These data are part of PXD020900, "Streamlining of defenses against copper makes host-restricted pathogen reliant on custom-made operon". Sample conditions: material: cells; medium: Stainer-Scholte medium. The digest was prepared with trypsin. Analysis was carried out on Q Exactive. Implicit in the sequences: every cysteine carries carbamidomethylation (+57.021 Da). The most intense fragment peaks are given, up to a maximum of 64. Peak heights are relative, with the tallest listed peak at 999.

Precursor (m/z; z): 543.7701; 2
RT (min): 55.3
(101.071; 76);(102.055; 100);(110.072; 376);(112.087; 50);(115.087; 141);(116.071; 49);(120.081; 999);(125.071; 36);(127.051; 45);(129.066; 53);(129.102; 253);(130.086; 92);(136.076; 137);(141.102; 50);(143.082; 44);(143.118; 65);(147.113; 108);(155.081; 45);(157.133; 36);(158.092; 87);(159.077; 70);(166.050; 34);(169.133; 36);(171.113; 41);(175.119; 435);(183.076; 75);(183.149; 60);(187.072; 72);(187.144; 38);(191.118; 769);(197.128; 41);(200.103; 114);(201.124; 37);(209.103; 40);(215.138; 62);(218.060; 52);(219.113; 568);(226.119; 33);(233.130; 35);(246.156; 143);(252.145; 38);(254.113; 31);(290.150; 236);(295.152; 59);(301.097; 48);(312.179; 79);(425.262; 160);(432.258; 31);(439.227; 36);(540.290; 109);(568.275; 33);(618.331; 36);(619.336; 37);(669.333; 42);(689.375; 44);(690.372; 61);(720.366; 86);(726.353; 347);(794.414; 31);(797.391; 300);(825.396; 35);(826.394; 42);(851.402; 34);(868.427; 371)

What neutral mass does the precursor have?
Applying (m/z − 1.00728) × 2 yields 1085.526 Da.

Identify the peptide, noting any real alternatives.
AFAAGEDIHR, 0.99

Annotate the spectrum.
* 175.119 = y(1)
* 312.179 = y(2)
* 425.262 = y(3)
* 540.290 = y(4)
* 669.333 = y(5)
* 726.353 = y(6)
* 797.391 = y(7)
* 868.427 = y(8)
* 219.113 = b(2)
* 290.150 = b(3)
* 158.092 = y(1)-NH3
* 295.152 = y(2)-NH3
* 851.402 = y(8)-NH3
* 191.118 = a(2)
* 101.071 = internal AG-CO
* 115.087 = internal AA-CO
* 129.066 = internal AG
* 143.082 = internal AA
* 159.077 = internal GE-CO
* 187.072 = internal GE
* 200.103 = internal AAG
* 102.055 = Imm-E
* 110.072 = Imm-H
* 112.087 = Imm-R-NH3
* 120.081 = Imm-F

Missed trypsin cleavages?
None present.